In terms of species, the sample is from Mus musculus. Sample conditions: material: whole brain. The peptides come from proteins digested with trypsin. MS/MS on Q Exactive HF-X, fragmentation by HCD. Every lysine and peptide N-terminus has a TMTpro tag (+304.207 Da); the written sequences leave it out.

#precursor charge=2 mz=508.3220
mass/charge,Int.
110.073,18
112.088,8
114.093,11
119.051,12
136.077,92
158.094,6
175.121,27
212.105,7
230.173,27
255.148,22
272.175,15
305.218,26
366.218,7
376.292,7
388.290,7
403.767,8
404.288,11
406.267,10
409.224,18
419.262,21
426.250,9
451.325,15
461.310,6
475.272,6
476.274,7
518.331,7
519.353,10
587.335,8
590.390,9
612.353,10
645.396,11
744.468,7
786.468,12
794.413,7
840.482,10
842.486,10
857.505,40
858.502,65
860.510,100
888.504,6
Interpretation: VGPSVPR (confidence 98%)
Intensity explained: 22%
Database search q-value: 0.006
Species: Mus musculus
Observed mass: 1014.629 Da
Order not fixed by the main ion series: P3-S4
Peak labels: [(175.12, "y1"), (305.22, "cleaved tag"), (255.15, "y2-17"), (272.18, "y2"), (645.40, "b4"), (404.29, "b1"), (612.35, "y6"), (112.09, "immonium R-17"), (744.47, "b5"), (376.29, "a1"), (461.31, "b2"), (158.09, "y1-17")]